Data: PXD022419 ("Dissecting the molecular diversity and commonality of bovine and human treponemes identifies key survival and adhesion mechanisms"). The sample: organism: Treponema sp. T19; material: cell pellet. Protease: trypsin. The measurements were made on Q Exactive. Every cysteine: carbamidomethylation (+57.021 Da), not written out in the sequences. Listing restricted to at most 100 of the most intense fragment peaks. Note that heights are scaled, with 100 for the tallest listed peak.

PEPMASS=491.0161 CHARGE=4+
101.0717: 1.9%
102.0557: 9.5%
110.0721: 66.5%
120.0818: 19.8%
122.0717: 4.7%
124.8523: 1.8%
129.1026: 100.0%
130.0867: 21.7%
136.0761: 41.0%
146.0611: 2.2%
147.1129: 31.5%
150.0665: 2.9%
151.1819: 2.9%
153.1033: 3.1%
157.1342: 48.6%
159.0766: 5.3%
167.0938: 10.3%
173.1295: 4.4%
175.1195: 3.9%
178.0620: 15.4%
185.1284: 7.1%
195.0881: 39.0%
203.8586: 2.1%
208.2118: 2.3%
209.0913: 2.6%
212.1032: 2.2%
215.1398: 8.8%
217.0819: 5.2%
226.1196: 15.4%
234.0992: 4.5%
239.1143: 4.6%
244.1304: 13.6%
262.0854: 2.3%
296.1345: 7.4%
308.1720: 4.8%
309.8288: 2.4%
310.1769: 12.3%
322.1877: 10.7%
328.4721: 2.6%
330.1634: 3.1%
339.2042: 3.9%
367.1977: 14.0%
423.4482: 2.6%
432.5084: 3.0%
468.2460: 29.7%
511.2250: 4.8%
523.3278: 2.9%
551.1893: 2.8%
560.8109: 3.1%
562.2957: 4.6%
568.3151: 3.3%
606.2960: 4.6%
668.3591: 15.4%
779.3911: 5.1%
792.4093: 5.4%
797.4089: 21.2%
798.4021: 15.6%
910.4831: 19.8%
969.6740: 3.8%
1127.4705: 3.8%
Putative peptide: ALGHTGGTLDKLESITGYK
Conf.: probable, 90%
PTMs: none
Explained intensity: 76%
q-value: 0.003
Protein match: thymidine phosphorylase (HMPREF9195_00542, A0AA87TFQ6)
Protein positions: 118-136
Order not fixed by the main ion series: A1-L2, G3-K11, S14-I15
Peak labels: 102.06: E immonium | 110.07: H immonium | 129.10: y1-H2O | 130.09: y1-NH3 | 136.08: Y immonium | 147.11: y1 | 157.13: a2 | 159.08: int(TG) | 167.09: int(GH-CO) | 185.13: b2 | 195.09: int(GH) | 215.14: int(TL) | 217.08: int(ES) | 239.11: int(HT) | 244.13: int(DK) | 296.13: int(GHT) | 308.17: int(LGH) | 310.18: y2 | 330.16: int(TLD) | 367.20: y3 | 468.25: y4 | 668.36: y6 | 779.39: y7-H2O | 797.41: y7 | 910.48: y8